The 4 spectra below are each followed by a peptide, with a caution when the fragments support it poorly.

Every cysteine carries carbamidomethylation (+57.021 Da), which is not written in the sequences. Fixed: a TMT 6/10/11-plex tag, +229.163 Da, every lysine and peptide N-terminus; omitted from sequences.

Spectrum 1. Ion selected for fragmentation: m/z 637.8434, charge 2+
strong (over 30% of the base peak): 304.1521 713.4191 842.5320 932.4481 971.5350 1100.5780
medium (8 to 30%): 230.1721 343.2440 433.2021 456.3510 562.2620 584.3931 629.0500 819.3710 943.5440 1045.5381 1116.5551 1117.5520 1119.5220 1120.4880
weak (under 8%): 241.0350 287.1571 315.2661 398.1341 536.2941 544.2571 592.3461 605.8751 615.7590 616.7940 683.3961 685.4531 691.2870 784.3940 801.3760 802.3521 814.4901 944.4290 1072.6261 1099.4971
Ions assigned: 230.1721 [intact tag] | 304.1521 [y2] | 315.2661 [a1] | 343.2440 [b1] | 433.2021 [y3] | 456.3510 [b2] | 544.2571 [y4-H2O] | 562.2620 [y4] | 584.3931 [b3] | 685.4531 [a4] | 691.2870 [y5] | 713.4191 [b4] | 802.3521 [y6-NH3] | 819.3710 [y6] | 932.4481 [y7] | 943.5440 [a6] | 971.5350 [b6] | 1100.5780 [b7]
Best candidate: LLQEEEER [0.99]
Modified residues: only the fixed ones | Theoretical neutral mass: 1273.6717 Da | Precursor mass error: +0.4 ppm | Bonds covered: 7 of 7 | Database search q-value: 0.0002

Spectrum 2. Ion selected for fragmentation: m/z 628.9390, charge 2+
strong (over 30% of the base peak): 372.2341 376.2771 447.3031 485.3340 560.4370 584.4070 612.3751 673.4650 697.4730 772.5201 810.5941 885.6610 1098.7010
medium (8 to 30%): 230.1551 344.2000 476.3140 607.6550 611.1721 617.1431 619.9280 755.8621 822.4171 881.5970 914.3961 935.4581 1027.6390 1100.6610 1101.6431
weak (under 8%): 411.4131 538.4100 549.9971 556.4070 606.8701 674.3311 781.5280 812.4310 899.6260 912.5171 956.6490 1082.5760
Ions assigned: 376.2771 [y1] | 447.3031 [y2] | 556.4070 [a3] | 584.4070 [b3] | 619.9280 [precursor-H2O^2+] | 673.4650 [y4] | 697.4730 [b4] | 810.5941 [b5] | 881.5970 [b6]
Best candidate: LLQLIAK [0.95]
Modified residues: only the fixed ones | Theoretical neutral mass: 1255.8633 Da | Precursor mass error: +0.1 ppm | Bonds covered: 4 of 6 | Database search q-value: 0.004 | Taxon: Homo sapiens

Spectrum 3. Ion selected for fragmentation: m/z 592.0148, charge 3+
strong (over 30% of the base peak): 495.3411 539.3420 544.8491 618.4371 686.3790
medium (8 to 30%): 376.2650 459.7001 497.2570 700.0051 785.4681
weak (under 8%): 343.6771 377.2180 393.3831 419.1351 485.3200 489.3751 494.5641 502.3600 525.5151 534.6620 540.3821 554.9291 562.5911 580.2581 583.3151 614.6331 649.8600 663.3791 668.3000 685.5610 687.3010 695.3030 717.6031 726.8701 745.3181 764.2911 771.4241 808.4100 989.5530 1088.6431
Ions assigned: 376.2650 [y1] | 485.3200 [b3] | 539.3420 [y2] | 686.3790 [y3] | 771.4241 [b6] | 785.4681 [y4] | 989.5530 [b8] | 1088.6431 [b9]
Best candidate: ALATGQFAVFYK [0.90]
Modified residues: only the fixed ones | Theoretical neutral mass: 1773.0231 Da | Precursor mass error: -0.3 ppm | Bonds covered: 6 of 11 | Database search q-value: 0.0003 | Taxon: Homo sapiens

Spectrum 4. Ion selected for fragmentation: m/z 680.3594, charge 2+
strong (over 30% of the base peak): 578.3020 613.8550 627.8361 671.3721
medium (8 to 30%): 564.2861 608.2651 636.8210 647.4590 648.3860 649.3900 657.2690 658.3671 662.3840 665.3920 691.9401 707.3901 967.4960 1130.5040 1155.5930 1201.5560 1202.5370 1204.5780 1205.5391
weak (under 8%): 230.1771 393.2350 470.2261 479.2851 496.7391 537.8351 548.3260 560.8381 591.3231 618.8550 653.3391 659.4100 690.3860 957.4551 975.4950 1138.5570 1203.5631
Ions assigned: 393.2350 [b1] | 578.3020 [b8^2+] | 618.8550 [b9-H2O^2+] | 627.8361 [b9^2+] | 671.3721 [precursor-H2O^2+] | 690.3860 [b4-NH3] | 707.3901 [b4] | 967.4960 [y9] | 975.4950 [b7-NH3] | 1138.5570 [b8-NH3] | 1155.5930 [b8]
Best candidate: YGTRPTSYVS [0.70]

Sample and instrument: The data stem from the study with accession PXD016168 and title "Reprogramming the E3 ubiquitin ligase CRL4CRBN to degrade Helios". The sample analysed here came from Homo sapiens. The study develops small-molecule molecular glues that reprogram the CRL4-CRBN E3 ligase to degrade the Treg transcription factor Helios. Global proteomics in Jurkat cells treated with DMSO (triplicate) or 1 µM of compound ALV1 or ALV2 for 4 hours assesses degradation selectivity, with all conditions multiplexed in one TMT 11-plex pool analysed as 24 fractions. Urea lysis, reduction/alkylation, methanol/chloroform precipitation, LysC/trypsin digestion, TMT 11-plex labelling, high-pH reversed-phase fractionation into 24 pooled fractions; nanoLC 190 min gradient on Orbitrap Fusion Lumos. The digest was prepared with trypsin. How were the spectra acquired? On Orbitrap Fusion Lumos, using CID.